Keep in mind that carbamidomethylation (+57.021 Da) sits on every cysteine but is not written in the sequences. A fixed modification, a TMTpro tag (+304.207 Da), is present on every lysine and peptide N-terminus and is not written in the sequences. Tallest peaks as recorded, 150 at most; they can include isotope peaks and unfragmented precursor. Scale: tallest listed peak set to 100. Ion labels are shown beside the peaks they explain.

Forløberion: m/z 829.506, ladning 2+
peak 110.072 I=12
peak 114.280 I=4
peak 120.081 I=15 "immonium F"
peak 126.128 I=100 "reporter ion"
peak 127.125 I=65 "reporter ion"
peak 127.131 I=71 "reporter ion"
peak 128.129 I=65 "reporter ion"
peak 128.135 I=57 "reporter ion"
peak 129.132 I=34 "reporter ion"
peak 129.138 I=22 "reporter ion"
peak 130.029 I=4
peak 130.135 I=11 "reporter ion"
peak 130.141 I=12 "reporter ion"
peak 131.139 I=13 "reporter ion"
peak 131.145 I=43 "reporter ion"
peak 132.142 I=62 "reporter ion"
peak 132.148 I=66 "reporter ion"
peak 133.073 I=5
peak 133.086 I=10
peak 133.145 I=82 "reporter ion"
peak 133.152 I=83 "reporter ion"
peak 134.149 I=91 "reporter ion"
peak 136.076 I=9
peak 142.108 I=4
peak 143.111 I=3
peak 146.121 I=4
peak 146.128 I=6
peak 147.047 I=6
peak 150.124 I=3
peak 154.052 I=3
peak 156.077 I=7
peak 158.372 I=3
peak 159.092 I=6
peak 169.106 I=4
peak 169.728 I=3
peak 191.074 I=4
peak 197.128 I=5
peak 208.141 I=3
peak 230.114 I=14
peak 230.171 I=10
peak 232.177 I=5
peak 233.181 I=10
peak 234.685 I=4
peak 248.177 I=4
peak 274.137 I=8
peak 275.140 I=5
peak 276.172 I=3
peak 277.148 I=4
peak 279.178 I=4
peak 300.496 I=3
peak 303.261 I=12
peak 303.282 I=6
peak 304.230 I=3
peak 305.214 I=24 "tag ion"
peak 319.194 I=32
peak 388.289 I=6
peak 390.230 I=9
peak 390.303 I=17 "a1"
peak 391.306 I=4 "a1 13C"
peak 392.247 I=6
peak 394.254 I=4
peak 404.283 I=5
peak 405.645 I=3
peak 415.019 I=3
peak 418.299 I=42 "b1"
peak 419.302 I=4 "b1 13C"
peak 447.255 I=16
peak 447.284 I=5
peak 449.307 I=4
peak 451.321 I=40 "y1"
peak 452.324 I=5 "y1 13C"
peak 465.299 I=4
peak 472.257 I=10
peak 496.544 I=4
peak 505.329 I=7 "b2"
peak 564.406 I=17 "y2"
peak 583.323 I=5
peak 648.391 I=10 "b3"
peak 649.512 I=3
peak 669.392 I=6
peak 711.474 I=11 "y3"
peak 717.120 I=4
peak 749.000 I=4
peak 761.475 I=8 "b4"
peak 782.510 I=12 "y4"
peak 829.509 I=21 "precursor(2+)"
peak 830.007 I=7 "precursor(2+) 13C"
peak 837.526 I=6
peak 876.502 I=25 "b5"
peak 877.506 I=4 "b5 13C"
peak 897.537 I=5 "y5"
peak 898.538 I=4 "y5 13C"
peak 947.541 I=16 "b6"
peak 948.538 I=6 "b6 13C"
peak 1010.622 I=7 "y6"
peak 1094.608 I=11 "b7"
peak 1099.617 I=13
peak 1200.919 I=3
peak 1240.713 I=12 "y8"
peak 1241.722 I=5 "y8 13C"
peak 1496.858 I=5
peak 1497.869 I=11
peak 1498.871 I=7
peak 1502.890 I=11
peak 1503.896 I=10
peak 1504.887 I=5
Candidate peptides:
  ISE(+14.02)LDAFLK - good, 90%
Formula: C65[13C]14H130N12[15N]4O21 | Theoretical neutral mass: 1656.9948 Da | Matched intensity: 75% | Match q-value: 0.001 | Measured neutral mass: 1656.997 Da | Residues whose order the peaks leave open: none

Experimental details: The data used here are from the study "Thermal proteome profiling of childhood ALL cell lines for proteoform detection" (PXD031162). The sample was obtained from Homo sapiens. The sample: material: cells; health: childhood B cell precursor acute lymphoblastic leukemia; extract: soluble protein after heat treatment; fraction: 55. The digestion used trypsin. The instrument in this experiment was Q Exactive HF; ions were fragmented by HCD.